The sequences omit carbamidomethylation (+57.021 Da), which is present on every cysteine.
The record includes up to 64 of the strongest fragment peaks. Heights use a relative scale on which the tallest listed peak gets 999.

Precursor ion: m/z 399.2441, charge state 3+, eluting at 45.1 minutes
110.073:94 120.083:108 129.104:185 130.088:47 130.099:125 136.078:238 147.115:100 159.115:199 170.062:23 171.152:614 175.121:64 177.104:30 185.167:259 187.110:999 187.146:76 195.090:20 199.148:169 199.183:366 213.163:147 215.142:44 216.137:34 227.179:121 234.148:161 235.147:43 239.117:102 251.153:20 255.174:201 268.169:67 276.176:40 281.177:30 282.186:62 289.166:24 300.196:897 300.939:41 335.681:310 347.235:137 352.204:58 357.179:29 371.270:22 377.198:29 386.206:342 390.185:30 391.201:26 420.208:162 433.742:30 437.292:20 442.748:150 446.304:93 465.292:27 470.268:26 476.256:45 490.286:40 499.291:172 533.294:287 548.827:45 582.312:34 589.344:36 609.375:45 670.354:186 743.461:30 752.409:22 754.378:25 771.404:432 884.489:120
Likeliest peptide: VVIITHLMNR (confident)
Bond coverage: 9 of 9 | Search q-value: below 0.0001 | Observed mass: 1194.710 Da
Labelled peaks: 110.073 is imm. H, 171.152 is a2, 175.121 is y1, 199.148 is b2, 289.166 is y2, 335.681 is y5++, 352.204 is int(ITH), 377.198 is y6-H2O++, 386.206 is y6++, 420.208 is y3, 433.742 is y7-H2O++, 442.748 is y7++, 465.292 is int(IITH), 490.286 is y8-H2O++, 499.291 is y8++, 533.294 is y4, 548.827 is y9++, 670.354 is y5, 754.378 is y6-NH3, 771.404 is y6, 884.489 is y7
Further peaks fit a co-eluting peptide: FKAEIYVLSK/3 at m/z 399.91, with 147.115 is y1, 234.148 is y2, 276.176 is b2, 347.235 is y3, 446.304 is y4, 476.256 is b4, 589.344 is b5, 752.409 is b6

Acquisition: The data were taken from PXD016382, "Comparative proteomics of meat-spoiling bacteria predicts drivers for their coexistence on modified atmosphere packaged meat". Enzyme: trypsin. Acquisition details: instrument Q Exactive HF-X, fragmentation HCD.